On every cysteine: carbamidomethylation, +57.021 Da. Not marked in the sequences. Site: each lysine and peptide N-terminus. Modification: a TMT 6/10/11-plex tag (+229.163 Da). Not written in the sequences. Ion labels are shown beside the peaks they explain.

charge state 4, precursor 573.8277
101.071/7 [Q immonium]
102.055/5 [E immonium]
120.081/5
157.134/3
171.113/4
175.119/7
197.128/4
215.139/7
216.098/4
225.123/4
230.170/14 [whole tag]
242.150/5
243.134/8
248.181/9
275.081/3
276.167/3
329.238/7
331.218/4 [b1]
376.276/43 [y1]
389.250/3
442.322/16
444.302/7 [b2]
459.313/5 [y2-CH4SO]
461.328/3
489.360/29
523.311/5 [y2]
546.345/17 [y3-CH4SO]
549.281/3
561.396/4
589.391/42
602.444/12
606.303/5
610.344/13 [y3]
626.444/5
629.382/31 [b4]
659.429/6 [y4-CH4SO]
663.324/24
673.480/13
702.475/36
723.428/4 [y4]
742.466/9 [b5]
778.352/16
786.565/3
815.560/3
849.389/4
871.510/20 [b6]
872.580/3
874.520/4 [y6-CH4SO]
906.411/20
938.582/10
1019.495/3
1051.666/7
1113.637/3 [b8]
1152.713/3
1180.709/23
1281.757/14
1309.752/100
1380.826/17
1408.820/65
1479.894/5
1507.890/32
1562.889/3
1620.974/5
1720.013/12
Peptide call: TLQGLEIELQSQLSM[Oxidation]K
ID confidence: favoured, 70%
Not ruled out: TIQGLEIELQSQLSM[Oxidation]K - outside chance, 25%
These differ only by I and L, which have the same mass.
Measured neutral mass: 2291.282 Da

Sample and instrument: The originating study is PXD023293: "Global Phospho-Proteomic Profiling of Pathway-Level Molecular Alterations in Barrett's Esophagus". Sample from Homo sapiens. Sample conditions: material: esophageal biopsy; multiplexed: Barrett's esophagus, paired adjacent normal and non-Barrett's control biopsies. Enzymatic digestion was performed using trypsin. MS/MS acquired on Q Exactive HF-X. Where isotope peaks gave a fragment's charge, it was converted to its singly charged m/z.